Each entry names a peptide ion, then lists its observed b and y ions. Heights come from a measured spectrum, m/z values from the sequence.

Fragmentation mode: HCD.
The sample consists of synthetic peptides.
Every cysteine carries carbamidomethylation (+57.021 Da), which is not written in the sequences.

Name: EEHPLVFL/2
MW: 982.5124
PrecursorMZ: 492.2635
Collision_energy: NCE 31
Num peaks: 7
132.102 629 y1
279.170 779 y2
396.151 879 b3
493.204 130 b4
606.288 569 b5
705.357 999 b6
852.425 260 b7

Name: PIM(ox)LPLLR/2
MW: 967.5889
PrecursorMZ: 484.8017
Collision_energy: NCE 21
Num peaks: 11
175.119 50 y1
211.144 450 b2
358.180 340 b3
379.733 20 y6^2
436.275 200 y7^2
471.264 190 b4
498.340 460 y4
611.424 370 y5
758.459 999 y6
794.484 20 b7
871.543 100 y7

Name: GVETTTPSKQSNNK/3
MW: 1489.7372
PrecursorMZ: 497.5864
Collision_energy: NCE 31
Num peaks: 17
147.113 70 y1
157.097 340 b2
261.156 40 y2
286.140 70 b3
387.187 30 b4
451.738 460 y8^2
462.231 40 y4
502.262 200 y9^2
552.786 150 y10^2
590.289 50 y5
603.310 420 y11^2
667.831 999 y12^2
718.384 20 y6
805.416 40 y7
902.469 390 y8
1003.517 60 y9
1104.564 30 y10

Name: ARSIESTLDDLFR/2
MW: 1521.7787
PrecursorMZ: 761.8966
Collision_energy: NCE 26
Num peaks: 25
175.119 290 y1
228.146 130 b2
315.178 50 b3
322.187 50 y2
428.262 30 b4
435.271 999 y3
544.765 40 b10^2
550.298 789 y4
557.304 290 b5
601.307 20 b11^2
644.336 30 b6
665.325 50 y5
726.378 20 y12^2
745.384 40 b7
778.409 50 y6
858.468 50 b8
879.457 40 y7
966.489 200 y8
973.495 509 b9
1088.522 519 b10
1095.532 70 y9
1201.606 80 b11
1208.616 50 y10
1295.648 150 y11
1348.674 90 b12

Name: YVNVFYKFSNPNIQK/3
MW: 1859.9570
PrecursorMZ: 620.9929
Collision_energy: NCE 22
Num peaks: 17
147.113 10 y1
263.139 240 b2
275.171 20 y2
300.179 20 y5^2
377.182 110 b3
476.250 50 b4
538.298 30 y9^2
599.351 80 y5
619.830 80 y10^2
623.319 20 b5
693.364 350 y11^2
713.394 20 y6
742.898 130 y12^2
799.920 999 y13^2
800.426 929 y7
849.454 90 y14^2
947.495 30 y8